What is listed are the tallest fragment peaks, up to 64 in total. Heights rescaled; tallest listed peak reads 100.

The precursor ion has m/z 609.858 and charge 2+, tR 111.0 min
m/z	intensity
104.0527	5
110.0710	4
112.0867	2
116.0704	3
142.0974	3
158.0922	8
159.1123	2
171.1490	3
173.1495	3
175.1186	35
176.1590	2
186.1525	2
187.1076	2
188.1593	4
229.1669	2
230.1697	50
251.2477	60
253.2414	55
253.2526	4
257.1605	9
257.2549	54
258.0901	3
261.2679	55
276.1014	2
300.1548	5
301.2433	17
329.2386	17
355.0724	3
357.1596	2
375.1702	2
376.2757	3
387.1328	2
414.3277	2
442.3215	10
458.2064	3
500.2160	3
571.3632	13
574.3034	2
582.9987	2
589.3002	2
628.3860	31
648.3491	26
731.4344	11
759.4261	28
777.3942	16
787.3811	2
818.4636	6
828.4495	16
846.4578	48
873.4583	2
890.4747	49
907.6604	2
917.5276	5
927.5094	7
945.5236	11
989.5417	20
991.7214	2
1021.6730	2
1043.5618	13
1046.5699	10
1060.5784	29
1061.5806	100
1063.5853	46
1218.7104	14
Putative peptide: (tmt)-VIEGMSVVR, 0.99
Modifications: a TMT 6/10/11-plex tag on the N-terminus | Molecular formula: C50[13C]4H96N13[15N]O15S | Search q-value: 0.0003 | Source protein: Peptidyl-prolyl cis-trans isomerase (MGAL_10B022338, A0A8B6C6Z2) | Residues: 160-168 | Organism: Mytilus galloprovincialis | Order taken from the database: none
Annotation: 175.1186: y_1; 648.3491: y_6; 777.3942: y_7; 890.4747: y_8; 329.2386: b_1; 442.3215: b_2; 571.3632: b_3; 628.3860: b_4; 759.4261: b_5; 846.4578: b_6; 945.5236: b_7; 158.0922: y_1-17; 257.1605: y_2-17; 574.3034: y_5-17; 828.4495: b_6-18; 927.5094: b_7-18; 301.2433: a_1; 414.3277: a_2; 731.4344: a_5; 818.4636: a_6; 917.5276: a_7; 1218.7104: parent; 258.0901: int. GMS-18; 276.1014: int. GMS; 300.1548: int. IEG; 375.1702: int. GMSV; 104.0527: M immonium; 112.0867: R-17 immonium; 230.1697: whole tag

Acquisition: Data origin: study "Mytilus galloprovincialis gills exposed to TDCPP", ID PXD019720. The origin of the sample is Mytilus galloprovincialis. Sample conditions: run type: fraction series; material: gills; mixed conditions: control, solvent control (acetone) and TDCPP 10 µg/L at 7 and 28 days; extract: high pH reversed-phase peptide fraction; fraction: fraction 5. The protease used was trypsin. Acquisition instrument: LTQ Orbitrap Elite.